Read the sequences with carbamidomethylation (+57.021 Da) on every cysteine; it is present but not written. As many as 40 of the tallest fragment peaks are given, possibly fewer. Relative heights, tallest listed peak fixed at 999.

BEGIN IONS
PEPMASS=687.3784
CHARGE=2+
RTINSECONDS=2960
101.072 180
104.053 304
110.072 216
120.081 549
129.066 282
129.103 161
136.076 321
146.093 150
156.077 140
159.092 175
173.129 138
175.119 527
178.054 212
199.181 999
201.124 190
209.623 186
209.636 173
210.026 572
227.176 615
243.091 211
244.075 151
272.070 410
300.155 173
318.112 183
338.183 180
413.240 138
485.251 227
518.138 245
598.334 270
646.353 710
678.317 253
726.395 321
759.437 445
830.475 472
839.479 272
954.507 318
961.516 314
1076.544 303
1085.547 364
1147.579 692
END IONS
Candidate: LLADMAIGLETAR
How sure: very high, 99%
PTMs: none
Formula: C59H104N16O19S
Calculated mass: 1372.7384 Da
Mass error: +2.8 ppm
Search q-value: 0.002
Neutral mass: 1372.742 Da
Peptide ends: one end was not made by the enzyme
Interpreted peaks: immonium M = 104.053, y1 = 175.119, a2 = 199.181, b2 = 227.176, LAD internal = 300.155, ADM internal = 318.112, b4 = 413.240, y6 = 646.353, y7 = 759.437, y8 = 830.475, y9 = 961.516, y10 = 1076.544, y11 = 1147.579

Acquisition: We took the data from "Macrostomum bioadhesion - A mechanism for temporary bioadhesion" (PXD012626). In terms of species, the sample is from Macrostomum lignano. The sample: strain: DV1; material: tail tissue; extract: deglycosylated. Digestion: trypsin. MS instrument: Q Exactive | fragmentation: HCD.